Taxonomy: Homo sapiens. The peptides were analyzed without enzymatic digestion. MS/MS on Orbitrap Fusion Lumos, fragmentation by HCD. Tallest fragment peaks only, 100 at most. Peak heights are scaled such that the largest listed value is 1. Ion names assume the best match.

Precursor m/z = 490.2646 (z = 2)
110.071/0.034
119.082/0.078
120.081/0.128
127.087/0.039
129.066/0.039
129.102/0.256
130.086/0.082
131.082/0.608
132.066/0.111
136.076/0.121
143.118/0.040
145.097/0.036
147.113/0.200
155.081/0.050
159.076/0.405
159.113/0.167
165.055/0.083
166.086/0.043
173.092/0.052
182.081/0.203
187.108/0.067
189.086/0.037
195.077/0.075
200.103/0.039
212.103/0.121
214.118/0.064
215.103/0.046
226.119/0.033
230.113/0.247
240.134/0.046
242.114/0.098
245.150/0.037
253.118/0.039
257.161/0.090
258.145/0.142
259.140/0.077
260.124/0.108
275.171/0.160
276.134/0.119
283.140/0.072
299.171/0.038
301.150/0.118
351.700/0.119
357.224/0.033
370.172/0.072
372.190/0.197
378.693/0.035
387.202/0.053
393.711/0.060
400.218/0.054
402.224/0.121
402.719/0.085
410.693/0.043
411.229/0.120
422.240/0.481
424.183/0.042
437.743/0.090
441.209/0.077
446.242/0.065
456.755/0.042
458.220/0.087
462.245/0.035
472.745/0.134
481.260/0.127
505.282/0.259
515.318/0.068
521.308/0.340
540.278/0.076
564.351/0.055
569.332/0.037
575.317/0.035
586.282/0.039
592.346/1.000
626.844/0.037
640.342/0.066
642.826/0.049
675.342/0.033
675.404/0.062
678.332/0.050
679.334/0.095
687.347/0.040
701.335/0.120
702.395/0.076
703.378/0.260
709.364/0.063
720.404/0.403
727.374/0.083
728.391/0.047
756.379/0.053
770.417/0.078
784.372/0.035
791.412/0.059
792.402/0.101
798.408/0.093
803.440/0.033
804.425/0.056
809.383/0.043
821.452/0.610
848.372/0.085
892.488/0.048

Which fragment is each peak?
  147.113 y1 +K
  275.171 y2 +Q
  422.240 y3 +F
  521.308 y4 +V
  592.346 y5 +A
  720.404 y6 +Q
  821.452 y7 +T
  411.229 y7(2+)
  892.488 y8 +A
  159.076 b2 +SA
  260.124 b3 +T
  129.102 y1-H2O
  130.086 y1-NH3
  257.161 y2-H2O
  258.145 y2-NH3
  575.317 y5-NH3
  703.378 y6-NH3
  803.440 y7-H2O
  804.425 y7-NH3
  402.224 y7-H2O(2+)
  402.719 y7-NH3(2+)
  437.743 y8-H2O(2+)
  242.114 b3-H2O
  370.172 b4-H2O
  441.209 b5-H2O
  540.278 b6-H2O
  687.347 b7-H2O
  131.082 a2
  481.260 precursor-H2O(2+)
  145.097 int(AT-CO)
  155.081 int(AT-H2O)
  173.092 int(AT)
  200.103 int(QA)
  212.103 int(TQ-H2O)
  230.113 int(TQ)
  276.134 int(FQ)
  283.140 int(ATQ-H2O)
  299.171 int(QAV)
  301.150 int(ATQ)
  372.190 int(ATQA)
  400.218 int(TQAV)
  446.242 int(QAVF)
  120.081 F immonium

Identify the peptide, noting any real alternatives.
1. SATQAVFQK	99%